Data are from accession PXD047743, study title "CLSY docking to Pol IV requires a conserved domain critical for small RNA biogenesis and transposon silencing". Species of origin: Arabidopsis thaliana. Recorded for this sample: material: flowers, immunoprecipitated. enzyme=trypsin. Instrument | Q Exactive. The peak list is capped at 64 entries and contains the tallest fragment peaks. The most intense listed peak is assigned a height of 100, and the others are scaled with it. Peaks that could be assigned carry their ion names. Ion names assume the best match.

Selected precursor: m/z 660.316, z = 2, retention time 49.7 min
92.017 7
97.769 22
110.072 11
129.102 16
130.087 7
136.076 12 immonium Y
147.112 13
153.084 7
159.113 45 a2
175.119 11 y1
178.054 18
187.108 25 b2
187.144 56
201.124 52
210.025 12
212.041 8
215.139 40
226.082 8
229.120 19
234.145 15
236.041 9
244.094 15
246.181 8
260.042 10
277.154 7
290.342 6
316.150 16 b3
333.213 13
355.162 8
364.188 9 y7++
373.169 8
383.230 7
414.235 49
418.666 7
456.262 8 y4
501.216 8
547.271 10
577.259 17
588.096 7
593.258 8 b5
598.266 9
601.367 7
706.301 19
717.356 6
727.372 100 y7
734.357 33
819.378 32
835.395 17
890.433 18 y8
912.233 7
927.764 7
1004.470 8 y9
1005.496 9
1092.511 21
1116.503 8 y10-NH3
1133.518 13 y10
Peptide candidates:
* SVENYPSSPSPR (prob. 99%)
Modified residues: none
Bonds covered: 6 of 11
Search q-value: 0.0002
Residues whose order the peaks leave open: S1-V2, P6-S8, P9-P11